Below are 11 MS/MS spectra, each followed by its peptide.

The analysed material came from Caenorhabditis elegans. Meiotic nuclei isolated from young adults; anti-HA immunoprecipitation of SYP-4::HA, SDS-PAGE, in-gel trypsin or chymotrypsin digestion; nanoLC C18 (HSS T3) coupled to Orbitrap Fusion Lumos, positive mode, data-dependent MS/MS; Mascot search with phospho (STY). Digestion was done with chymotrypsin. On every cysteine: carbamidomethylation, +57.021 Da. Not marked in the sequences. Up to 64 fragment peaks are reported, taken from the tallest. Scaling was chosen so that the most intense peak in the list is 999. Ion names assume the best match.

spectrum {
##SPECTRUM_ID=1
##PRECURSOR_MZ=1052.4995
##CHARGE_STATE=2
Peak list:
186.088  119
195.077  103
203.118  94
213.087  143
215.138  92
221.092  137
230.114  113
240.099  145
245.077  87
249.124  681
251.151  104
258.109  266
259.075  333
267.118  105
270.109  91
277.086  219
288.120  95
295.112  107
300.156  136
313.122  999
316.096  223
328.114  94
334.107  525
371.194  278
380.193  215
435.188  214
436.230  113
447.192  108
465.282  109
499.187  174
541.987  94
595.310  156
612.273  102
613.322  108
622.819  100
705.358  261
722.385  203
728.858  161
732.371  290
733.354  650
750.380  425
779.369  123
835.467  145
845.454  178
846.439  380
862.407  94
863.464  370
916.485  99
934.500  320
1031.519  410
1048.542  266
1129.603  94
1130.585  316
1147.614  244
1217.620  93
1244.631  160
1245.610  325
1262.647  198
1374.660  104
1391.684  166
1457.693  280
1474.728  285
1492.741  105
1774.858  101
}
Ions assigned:
186.088,int AN
215.138,int TL
230.114,a2
240.099,b2-H2O
245.077,int DE
249.124,y2-CH4SO
251.151,int HI
258.109,b2
259.075,int EM(+15.99)-H2O
277.086,int EM(+15.99)
295.112,y2-H2O
300.156,int LGE
313.122,y2
316.096,int GEM(+15.99)-H2O
334.107,int GEM(+15.99)
371.194,b3
380.193,int IEH
435.188,y4-CH4SO
436.230,int HIAN
447.192,int LGEM(+15.99)
499.187,y4
595.310,b5-H2O
612.273,y5
613.322,b5
622.819,b11-H2O 2+
722.385,a6
732.371,b6-H2O
733.354,b6-NH3
750.380,b6
835.467,a7
845.454,b7-H2O
846.439,b7-NH3
863.464,b7
916.485,b8-H2O
934.500,b8
1031.519,b9-NH3
1048.542,b9
1129.603,b10-H2O
1130.585,b10-NH3
1147.614,b10
1244.631,b11-H2O
1245.610,b11-NH3
1262.647,b11
1374.660,b12-NH3
1391.684,b12
1474.728,b13-H2O
1492.741,b13
1774.858,b16-NH3
Peptide: QELIEHIANVDETLGEM(+15.99)F (confidence 0.99)

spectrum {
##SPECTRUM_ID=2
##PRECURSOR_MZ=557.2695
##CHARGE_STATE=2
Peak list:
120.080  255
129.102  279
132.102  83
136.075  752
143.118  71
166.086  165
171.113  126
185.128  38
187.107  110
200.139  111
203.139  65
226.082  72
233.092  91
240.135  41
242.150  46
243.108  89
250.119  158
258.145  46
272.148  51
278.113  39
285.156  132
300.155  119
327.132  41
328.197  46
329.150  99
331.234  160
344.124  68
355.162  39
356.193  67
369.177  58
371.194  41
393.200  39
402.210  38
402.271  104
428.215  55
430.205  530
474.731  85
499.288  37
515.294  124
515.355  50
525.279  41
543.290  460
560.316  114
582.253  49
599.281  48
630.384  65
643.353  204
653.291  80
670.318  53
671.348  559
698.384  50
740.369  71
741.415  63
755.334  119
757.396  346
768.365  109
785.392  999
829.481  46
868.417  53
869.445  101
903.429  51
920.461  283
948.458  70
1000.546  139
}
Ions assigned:
120.080,immonium F
136.075,immonium Y
166.086,y1
242.150,int LQ
243.108,int QN
250.119,int NY-CO
272.148,b5 2+
278.113,int NY
329.150,y2
356.193,int LQN
371.194,int ELQ
393.200,b7 2+
402.210,a4
430.205,b4
474.731,b8 2+
515.294,a5
525.279,b5-H2O
543.290,b5
643.353,a6
671.348,b6
757.396,a7
768.365,b7-NH3
785.392,b7
920.461,a8
948.458,b8
Peptide: RGSELQNYF (confidence 0.85) / something else (confidence 0.15)

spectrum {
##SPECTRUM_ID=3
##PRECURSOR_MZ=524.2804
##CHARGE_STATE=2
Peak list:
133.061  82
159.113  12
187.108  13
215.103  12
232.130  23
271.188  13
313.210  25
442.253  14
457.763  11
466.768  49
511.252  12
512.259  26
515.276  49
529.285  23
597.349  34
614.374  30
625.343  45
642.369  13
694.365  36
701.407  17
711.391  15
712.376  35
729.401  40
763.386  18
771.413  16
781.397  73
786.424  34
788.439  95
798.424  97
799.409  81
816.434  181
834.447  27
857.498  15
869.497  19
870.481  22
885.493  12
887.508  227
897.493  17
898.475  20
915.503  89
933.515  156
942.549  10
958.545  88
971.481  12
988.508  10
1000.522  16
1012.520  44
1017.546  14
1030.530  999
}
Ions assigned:
133.061,y1
215.103,y2-NH3
232.130,y2
313.210,b2
442.253,b3
512.259,b4-NH3
515.276,precursor-H2O 2+
529.285,b4
614.374,a5
625.343,b5-NH3
642.369,b5
701.407,a6
711.391,b6-H2O
712.376,b6-NH3
729.401,b6
788.439,a7
798.424,b7-H2O
799.409,b7-NH3
816.434,b7
887.508,a8
897.493,b8-H2O
898.475,b8-NH3
915.503,b8
Peptide: RRESISSVN (confidence 0.99)

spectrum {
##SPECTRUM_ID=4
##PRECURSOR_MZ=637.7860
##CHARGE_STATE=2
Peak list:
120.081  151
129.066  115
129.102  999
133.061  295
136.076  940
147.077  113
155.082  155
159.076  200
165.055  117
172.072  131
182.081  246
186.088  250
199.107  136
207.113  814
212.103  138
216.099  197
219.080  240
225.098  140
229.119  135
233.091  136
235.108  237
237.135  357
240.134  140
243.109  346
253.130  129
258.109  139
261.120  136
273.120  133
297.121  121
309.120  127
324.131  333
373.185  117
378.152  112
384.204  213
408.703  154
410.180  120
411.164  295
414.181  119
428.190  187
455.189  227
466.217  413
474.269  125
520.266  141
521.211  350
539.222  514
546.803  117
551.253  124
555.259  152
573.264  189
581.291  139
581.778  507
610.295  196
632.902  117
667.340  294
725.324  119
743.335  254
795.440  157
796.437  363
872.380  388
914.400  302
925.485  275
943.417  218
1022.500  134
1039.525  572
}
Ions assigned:
120.081,immonium F
133.061,y1
237.135,b2
243.109,y2-H2O
261.120,y2
384.204,b3
725.324,b6-H2O
743.335,b6
872.380,b7
943.417,b8
Peptide: VHFETEEAAQN (confidence 0.90)

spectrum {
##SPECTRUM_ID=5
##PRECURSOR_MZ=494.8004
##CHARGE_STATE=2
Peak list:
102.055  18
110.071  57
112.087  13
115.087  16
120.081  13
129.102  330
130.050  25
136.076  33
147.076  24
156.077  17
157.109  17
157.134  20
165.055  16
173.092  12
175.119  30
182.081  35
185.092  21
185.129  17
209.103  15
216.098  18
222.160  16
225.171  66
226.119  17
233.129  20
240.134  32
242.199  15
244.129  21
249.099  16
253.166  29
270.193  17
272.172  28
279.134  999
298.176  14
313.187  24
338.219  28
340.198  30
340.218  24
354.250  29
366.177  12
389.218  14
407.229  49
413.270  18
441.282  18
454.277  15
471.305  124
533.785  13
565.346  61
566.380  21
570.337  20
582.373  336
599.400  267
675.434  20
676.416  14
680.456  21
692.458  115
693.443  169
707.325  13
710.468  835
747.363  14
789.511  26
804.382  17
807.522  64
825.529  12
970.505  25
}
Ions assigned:
112.087,immonium R-NH3
136.076,immonium Y
182.081,y1
185.092,int SP
242.199,a2
253.166,b2-NH3
270.193,b2
279.134,y2
298.176,int ISP
313.187,int SPK
340.198,b3-NH3
354.250,int PKK
389.218,y3-H2O
407.229,y3
441.282,int SPKK
454.277,b4
565.346,b5-NH3
582.373,b5
692.458,b6-H2O
693.443,b6-NH3
710.468,b6
789.511,b7-H2O
807.522,b7
Peptide: RISPKKPY (confidence 0.99)

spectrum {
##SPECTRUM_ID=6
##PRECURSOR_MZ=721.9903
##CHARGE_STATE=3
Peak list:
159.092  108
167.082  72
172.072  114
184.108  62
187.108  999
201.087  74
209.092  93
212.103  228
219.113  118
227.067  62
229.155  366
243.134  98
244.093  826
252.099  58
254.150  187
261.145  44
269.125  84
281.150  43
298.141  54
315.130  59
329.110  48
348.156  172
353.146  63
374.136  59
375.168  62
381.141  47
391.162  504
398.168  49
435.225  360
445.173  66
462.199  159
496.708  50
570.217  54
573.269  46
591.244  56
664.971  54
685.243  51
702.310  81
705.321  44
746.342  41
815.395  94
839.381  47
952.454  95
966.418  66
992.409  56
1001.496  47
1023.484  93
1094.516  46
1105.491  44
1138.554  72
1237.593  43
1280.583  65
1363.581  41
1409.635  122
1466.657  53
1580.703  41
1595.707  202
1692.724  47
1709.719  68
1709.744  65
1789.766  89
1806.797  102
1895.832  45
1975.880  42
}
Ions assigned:
159.092,immonium W
172.072,b2
187.108,y2
244.093,int GEG
252.099,b3-NH3
269.125,b3
298.141,y3-H2O
398.168,int PNGE
570.217,int PNGEGD
573.269,int EEKW
664.971,y18 3+
1001.496,y8
1138.554,y9
1895.832,y17
1975.880,y18-NH3
Peptide: GNPNGEGDDVAHLEEKWEPA (confidence 0.90)

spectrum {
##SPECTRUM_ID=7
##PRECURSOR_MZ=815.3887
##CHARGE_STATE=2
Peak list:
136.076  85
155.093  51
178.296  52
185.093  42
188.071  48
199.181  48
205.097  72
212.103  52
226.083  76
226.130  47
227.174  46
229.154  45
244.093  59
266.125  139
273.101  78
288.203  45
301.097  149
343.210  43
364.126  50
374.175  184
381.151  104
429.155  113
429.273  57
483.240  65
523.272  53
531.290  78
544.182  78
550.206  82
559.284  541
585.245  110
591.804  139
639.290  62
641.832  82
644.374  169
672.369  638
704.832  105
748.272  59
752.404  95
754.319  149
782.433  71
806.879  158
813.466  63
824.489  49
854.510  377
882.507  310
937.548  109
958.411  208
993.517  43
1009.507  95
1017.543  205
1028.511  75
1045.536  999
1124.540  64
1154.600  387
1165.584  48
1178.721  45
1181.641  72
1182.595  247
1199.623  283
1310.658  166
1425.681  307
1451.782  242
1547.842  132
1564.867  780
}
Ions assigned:
205.097,y1
226.130,b2-H2O
244.093,int QD
266.125,int HQ
273.101,int M(+31.99)H-CO
301.097,int M(+31.99)H
343.210,b3
374.175,int PIM(+31.99)
381.151,int HQD
429.155,int M(+31.99)HQ
523.272,b9 2+
531.290,a5
544.182,int M(+31.99)HQD
559.284,b5
585.245,y4
591.804,b10 2+
639.290,int PIM(+31.99)HQ
644.374,a6
672.369,b6
704.832,b12-NH3 2+
748.272,y5
754.319,int PIM(+31.99)HQD
806.879,precursor-NH3 2+
854.510,a8
882.507,b8
958.411,y7
1017.543,a9
1028.511,b9-NH3
1045.536,b9
1154.600,a10
1182.595,b10
1310.658,b11
1425.681,b12
Peptide: RSVSELPIM(+31.99)HQDW (confidence 0.90)

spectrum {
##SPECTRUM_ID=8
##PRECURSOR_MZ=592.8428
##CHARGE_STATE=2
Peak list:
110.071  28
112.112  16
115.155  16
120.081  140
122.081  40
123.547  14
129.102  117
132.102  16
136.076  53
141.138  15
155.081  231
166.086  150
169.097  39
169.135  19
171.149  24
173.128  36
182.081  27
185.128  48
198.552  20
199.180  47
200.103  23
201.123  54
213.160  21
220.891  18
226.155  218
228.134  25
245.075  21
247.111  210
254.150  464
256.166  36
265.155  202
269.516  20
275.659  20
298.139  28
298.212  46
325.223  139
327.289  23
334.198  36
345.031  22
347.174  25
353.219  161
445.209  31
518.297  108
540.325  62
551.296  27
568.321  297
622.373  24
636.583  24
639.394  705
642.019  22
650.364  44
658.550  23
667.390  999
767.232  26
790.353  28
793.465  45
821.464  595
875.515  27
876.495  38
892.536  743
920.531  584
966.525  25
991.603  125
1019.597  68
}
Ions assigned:
120.081,immonium F
155.081,int PG
166.086,y1
254.150,int GVP
256.166,int GVV
265.155,y2
275.659,b6-H2O 2+
334.198,b7 2+
353.219,int VPGV
518.297,y5
540.325,a6
551.296,b6-NH3
568.321,b6
639.394,a7
650.364,b7-NH3
667.390,b7
793.465,a9
821.464,b9
892.536,a10
920.531,b10
991.603,a11
1019.597,b11
Peptide: RGVPSAVPGVVF (confidence 0.90)

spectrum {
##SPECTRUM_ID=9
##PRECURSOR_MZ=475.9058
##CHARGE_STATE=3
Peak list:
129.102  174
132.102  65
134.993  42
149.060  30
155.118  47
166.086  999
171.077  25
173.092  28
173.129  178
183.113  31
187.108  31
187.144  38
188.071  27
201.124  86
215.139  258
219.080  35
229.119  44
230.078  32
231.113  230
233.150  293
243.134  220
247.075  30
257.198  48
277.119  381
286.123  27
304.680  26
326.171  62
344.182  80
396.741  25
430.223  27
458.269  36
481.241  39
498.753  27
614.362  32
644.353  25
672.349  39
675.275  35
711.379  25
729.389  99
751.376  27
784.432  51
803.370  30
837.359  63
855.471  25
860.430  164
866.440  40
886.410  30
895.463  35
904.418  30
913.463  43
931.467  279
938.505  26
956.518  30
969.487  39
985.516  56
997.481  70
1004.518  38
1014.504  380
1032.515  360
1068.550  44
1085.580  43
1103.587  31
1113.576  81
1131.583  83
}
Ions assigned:
129.102,b2 2+
166.086,y1
173.092,int AT
173.129,int TV-CO
183.113,int TV-H2O
201.124,int TV
219.080,int DM-CO
229.119,int VE
230.078,int ND
247.075,int DM
257.198,b2
277.119,y2-H2O
614.362,b5
711.379,b6-H2O
729.389,b6
860.430,b7
913.463,b8-H2O
931.467,b8
1004.518,a9
1014.504,b9-H2O
1032.515,b9
1103.587,a10
1113.576,b10-H2O
1131.583,b10
Peptide: KKKNDDMATVEF (confidence 0.99)

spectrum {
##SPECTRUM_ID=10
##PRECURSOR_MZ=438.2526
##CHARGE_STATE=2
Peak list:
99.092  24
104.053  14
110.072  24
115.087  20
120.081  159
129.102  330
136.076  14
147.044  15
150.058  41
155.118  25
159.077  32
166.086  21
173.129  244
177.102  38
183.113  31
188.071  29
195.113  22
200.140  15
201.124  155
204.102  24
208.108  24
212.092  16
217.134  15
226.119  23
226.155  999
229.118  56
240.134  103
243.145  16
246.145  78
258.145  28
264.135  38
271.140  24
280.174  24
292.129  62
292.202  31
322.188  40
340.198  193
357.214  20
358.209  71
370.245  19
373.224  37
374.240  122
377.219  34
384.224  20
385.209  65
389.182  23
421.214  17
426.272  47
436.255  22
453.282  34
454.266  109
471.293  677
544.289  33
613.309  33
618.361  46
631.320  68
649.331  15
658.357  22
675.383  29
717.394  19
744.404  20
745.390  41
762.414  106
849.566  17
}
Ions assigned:
120.081,immonium F
173.129,a2
183.113,b2-H2O
201.124,b2
226.155,int PK
229.118,y2-NH3
240.134,b3-H2O
243.145,int KN
246.145,y2
258.145,b3
292.129,int SGF
340.198,int PKN
357.214,y3-NH3
373.224,int FPK
374.240,y3
389.182,int SGFP
453.282,y4-H2O
454.266,y4-NH3
471.293,y4
618.361,y5
658.357,y6-NH3
675.383,y6
744.404,b7
745.390,y7-NH3
762.414,y7
Peptide: ISGFPKNL (confidence 0.99)

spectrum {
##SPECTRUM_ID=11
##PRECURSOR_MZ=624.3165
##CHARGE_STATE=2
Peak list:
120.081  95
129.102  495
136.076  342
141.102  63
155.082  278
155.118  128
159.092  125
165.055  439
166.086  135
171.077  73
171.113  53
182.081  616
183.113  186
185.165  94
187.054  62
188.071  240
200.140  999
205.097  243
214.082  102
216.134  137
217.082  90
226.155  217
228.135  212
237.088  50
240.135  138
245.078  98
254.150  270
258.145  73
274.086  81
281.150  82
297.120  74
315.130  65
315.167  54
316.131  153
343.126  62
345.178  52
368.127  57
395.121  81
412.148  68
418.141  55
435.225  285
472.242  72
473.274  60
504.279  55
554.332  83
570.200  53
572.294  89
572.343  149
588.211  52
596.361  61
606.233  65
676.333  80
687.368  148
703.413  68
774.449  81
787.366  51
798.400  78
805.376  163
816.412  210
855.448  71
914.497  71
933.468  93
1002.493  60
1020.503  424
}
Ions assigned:
159.092,immonium W
200.140,a2
205.097,y1
228.135,b2
315.167,b3
316.131,y2-H2O
345.178,int SKE
472.242,int EKVD
473.274,int SKEK
676.333,y5
787.366,y6-H2O
805.376,y6
914.497,b8
933.468,y7
1002.493,y8-H2O
1020.503,y8
Peptide: NISKEKVDEW (confidence 0.99)